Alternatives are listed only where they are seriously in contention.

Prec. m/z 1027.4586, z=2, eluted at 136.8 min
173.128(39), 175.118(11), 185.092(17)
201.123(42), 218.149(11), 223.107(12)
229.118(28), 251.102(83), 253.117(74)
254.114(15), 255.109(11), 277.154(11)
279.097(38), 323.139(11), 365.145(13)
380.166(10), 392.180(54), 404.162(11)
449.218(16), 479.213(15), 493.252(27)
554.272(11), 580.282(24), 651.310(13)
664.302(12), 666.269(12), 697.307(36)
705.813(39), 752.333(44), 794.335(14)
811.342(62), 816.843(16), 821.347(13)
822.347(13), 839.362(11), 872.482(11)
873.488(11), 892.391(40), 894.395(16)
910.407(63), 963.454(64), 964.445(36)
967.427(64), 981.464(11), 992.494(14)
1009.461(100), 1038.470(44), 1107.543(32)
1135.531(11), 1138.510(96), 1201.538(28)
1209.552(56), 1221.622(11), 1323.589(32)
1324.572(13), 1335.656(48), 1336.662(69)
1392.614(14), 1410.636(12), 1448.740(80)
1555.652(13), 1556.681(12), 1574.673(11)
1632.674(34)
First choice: ANHGLSGDSAVEANSYLDYA
Certainty: very strong, 99%
Lower-ranked matches: none found
Intensity explained: 42%; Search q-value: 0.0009; Measured neutral mass: 2052.903 Da; Termini: one end was not made by the enzyme; Order taken from the database: A1-G4, G7-D8, Y16-D18, Y19-A20
Fragment assignments: 253.117 is y(2); 365.145 is int NSY; 380.166 is b(4); 392.180 is int YLD; 479.213 is int SYLD; 493.252 is b(5); 580.282 is b(6); 697.307 is b(15)-NH3²⁺; 705.813 is b(15)²⁺; 752.333 is b(8); 821.347 is b(9)-H2O; 822.347 is b(9)-NH3; 839.362 is b(9); 892.391 is b(10)-H2O; 910.407 is b(10); 1009.461 is b(11); 1138.510 is b(12); 1209.552 is b(13); 1323.589 is b(14); 1392.614 is b(15)-H2O; 1410.636 is b(15); 1555.652 is b(16)-H2O

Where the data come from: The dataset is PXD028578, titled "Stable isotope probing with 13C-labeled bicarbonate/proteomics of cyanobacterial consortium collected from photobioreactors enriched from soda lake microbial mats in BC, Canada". Sample conditions: organism: cyanobacterial consortium (Candidatus Phormidium alkaliphilum with heterotrophic bacteria); material: cell pellet; treatment: 13C-bicarbonate (2% 13C); setting: stirred photobioreactor, 16:8 h light:dark. Digested with trypsin. How were the spectra acquired? On Q Exactive, using HCD.